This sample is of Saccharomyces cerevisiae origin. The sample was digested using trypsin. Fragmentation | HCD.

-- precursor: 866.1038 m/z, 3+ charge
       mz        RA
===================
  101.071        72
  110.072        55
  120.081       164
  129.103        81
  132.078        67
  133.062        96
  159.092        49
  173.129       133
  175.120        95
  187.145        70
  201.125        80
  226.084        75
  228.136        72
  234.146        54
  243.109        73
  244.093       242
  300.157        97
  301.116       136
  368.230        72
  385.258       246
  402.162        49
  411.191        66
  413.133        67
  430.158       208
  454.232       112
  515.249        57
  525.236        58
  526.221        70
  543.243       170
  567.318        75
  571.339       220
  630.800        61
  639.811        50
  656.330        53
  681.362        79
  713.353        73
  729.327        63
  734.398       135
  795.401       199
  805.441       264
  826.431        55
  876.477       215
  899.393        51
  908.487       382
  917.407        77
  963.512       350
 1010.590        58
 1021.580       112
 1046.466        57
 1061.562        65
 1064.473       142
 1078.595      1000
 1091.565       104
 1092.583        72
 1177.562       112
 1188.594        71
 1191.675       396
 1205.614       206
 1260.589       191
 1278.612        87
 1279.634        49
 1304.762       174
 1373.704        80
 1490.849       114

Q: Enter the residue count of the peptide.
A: Its length is 22 residues.

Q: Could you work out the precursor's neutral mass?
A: 2595.290 Da, which is the difference m/z − 1.00728 multiplied by 3.

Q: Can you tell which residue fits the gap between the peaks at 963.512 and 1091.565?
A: Between the peaks lies a gap of 128.053, matching glutamine (Q), for which the residue mass is 128.059.

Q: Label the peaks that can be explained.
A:
175.120 → y1 +R
385.258 → y3 +PL
571.339 → y4 +W
734.398 → y5 +Y
805.441 → y6 +A
876.477 → y7 +A
963.512 → y8 +S
1091.565 → y9 +Q
1205.614 → y10 +N
201.125 → b2 +SL
729.327 → b6
917.407 → b8 +ST
1064.473 → b9 +F
1177.562 → b10 +L
1278.612 → b11 +T
639.811 → b11++
368.230 → y3-NH3
1188.594 → y10-NH3
899.393 → b8-H2O
1046.466 → b9-H2O
1260.589 → b11-H2O
630.800 → b11-H2O++
173.129 → a2
228.136 → IN internal
243.109 → NQ internal
101.071 → immonium Q
110.072 → immonium H
120.081 → immonium F
159.092 → immonium W

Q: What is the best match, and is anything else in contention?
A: SLFDEHSTFLTINQSAAYWPLR (confidence 99%)

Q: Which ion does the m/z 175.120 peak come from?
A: The ion y1 accounts for m/z 175.120: the last residue (R), charge 1+.

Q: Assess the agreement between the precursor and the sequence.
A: Computed m/z 866.0992, giving +5.3 ppm error.